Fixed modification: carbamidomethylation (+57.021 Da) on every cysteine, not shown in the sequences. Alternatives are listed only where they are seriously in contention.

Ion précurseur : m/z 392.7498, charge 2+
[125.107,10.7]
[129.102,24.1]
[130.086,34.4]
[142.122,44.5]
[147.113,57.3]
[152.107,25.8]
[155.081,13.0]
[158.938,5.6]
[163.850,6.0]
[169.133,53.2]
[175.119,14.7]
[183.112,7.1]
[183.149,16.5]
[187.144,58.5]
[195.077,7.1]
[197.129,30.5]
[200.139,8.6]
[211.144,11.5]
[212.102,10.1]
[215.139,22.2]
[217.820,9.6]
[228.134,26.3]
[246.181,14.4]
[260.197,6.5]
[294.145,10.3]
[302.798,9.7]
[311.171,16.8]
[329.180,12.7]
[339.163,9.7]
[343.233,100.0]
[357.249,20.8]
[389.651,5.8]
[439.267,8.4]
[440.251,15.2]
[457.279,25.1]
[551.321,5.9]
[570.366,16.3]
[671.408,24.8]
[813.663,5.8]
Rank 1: LTINPVK [very high]
Mods: none
Formula: C36H65N9O10
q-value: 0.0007
From protein: Methionyl-tRNA formyltransferase (fmt, B4F1L6)
Protein's organism: Proteus mirabilis
Precursor neutral mass: 783.485 Da
Residues whose order the peaks leave open: none
Identified fragments: 129.102 y1-H2O, 130.086 y1-NH3, 147.113 y1, 187.144 a2, 197.129 b2-H2O, 200.139 internal IN-CO, 212.102 internal NP, 215.139 b2, 228.134 internal IN, 246.181 y2, 311.171 internal NPV, 329.180 internal TIN, 343.233 y3, 439.267 y4-H2O, 440.251 y4-NH3, 457.279 y4, 570.366 y5, 671.408 y6

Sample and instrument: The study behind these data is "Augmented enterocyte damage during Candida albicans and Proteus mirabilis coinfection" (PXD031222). Species listed for the study: Candida albicans and Proteus mirabilis HI4320. Recorded for this sample: strain: HI4320; medium: KBM cell culture medium; treatment: none (unconditioned medium); time: 5 h. Digest: trypsin. Data were collected on Q Exactive HF.